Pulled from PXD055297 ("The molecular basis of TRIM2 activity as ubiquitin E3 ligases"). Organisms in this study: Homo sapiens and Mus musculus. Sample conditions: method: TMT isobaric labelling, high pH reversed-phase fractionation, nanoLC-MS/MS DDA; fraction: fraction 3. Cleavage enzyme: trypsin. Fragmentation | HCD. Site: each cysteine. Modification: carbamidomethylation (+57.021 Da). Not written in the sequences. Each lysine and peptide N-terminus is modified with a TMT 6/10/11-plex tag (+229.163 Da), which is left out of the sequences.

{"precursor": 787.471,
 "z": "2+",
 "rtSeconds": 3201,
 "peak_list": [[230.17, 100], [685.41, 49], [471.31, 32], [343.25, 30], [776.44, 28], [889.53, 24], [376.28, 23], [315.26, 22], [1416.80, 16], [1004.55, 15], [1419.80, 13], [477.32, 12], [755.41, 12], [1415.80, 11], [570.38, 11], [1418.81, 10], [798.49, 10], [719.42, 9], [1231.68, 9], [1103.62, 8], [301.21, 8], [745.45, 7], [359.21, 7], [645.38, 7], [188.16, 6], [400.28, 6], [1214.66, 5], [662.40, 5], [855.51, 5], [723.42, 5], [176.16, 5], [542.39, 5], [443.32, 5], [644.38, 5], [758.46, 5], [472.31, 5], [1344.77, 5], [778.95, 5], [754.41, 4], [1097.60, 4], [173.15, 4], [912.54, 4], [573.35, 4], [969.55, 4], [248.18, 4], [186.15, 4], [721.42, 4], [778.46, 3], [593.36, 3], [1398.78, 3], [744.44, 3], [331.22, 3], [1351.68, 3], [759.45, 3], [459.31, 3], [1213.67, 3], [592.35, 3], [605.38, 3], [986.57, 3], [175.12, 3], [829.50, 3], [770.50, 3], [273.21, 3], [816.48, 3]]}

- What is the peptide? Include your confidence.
  IQVDIGGGQTK
Estimated probability: 0.99

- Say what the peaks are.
  - y1+, 376.28
- y2+, 477.32
- y3+, 605.38
- y4+, 662.40
- y5+, 719.42
- y6+, 776.44
- y7+, 889.53
- y8+, 1004.55
- y9+, 1103.62
- y10+, 1231.68
- b1+, 343.25
- b2+, 471.31
- b3+, 570.38
- b4+, 685.41
- b5+, 798.49
- b6+, 855.51
- b7+, 912.54
- b8+, 969.55
- b9+, 1097.60
- y2-H2O+, 459.31
- y10-H2O+, 1213.67
- y10-NH3+, 1214.66
- a1+, 315.26
- a2+, 443.32
- a3+, 542.39
- a5+, 770.50
- p-H2O++, 778.46
- p-NH3++, 778.95
- cleaved tag, 230.17